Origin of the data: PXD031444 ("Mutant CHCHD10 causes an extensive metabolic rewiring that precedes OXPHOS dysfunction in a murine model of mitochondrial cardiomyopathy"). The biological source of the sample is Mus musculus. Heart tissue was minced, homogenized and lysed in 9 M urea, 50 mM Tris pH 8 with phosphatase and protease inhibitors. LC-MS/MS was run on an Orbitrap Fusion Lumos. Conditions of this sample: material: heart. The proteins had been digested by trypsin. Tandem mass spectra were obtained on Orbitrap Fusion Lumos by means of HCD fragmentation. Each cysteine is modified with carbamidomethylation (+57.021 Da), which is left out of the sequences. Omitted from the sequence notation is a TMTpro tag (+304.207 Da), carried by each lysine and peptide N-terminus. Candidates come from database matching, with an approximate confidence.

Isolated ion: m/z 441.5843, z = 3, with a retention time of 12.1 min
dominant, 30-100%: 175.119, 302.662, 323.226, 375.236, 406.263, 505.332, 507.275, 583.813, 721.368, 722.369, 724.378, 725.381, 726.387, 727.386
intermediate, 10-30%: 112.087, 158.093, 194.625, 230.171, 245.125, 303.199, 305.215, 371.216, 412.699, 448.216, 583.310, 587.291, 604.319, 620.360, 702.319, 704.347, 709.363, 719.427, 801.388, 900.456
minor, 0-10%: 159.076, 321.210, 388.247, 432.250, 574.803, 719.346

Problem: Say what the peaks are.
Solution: y1 at 175.12, y3 at 388.25, y3++ at 194.63, y5 at 604.32, y5++ at 302.66, y6 at 719.35, b1 at 406.26, b2 at 505.33, b4 at 719.43, y1-NH3 at 158.09, y3-NH3 at 371.22, y5-NH3 at 587.29, y6-NH3 at 702.32, y7-NH3 at 801.39, y8-NH3 at 900.46, immonium R-NH3 at 112.09, tag ion at 305.22

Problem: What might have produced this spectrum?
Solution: TVVDSEGRR (confidence 0.99)